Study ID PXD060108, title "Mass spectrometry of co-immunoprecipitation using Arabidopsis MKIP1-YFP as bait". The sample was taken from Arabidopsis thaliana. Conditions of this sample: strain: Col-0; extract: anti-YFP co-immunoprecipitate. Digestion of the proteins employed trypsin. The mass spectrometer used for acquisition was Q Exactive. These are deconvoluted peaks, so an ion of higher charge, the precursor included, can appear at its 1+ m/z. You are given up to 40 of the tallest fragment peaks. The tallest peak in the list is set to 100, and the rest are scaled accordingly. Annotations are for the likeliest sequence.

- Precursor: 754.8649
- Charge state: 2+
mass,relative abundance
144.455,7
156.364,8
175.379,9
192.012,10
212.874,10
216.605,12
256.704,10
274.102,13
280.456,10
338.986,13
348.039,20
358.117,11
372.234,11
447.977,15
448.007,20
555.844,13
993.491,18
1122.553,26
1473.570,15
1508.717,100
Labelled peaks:
b3 274.102
y9 993.491
y10 1122.553
prec 1508.717
Proposed sequence: DASIEAYNKPGSEK, 0.60; else another sequence or form, 0.40
Precursor neutral mass: 1507.715 Da